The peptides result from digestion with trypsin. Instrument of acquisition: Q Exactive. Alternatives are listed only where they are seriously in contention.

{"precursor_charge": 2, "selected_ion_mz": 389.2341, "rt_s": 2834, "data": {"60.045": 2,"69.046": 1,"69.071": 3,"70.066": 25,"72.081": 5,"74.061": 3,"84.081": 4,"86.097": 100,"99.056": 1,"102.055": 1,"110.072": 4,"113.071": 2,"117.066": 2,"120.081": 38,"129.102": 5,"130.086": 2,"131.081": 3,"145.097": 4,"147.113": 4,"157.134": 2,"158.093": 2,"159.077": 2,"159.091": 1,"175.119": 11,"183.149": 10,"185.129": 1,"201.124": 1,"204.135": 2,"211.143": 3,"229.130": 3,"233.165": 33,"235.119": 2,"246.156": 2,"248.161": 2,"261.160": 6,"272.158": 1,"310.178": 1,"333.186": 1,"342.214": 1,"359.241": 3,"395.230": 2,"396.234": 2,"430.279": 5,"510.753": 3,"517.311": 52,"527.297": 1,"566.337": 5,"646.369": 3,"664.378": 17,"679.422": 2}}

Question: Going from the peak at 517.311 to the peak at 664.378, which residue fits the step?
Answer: Gap: 147.067 | Match: phenylalanine (F) | Residue mass: 147.068

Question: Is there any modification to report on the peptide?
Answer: No.

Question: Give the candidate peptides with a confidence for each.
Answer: IFSALAR
Est. probability: 0.99

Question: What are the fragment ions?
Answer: 86.10 = immonium L/I | 517.31 = y5+ | 120.08 = immonium F | 233.17 = a2+ | 664.38 = y6+ | 175.12 = y1+ | 261.16 = b2+ | 430.28 = y4+ | 229.13 = y2-NH3+ | 646.37 = y6-H2O+ | 131.08 = internal SA-CO | 359.24 = y3+ | 246.16 = y2+ | 159.08 = internal SA | 158.09 = y1-NH3+ | 60.05 = immonium S | 157.13 = internal AL-CO | 185.13 = internal AL | 342.21 = y3-NH3+ | 272.16 = internal SAL

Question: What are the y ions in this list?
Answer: y1, y2, y3, y4, y5 and y6.

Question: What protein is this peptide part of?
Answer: Nonribosomal peptide synthetase MxaA (EHO51_16455, A0A3G8M9I5, Methylocystis rosea), residues 189 to 195.

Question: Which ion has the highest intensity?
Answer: The signal at m/z 86.097 corresponds to immonium L/I, namely the immonium ion of leucine or isoleucine.

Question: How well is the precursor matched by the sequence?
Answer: Theory gives m/z 389.2345; the error is then -1.1 ppm.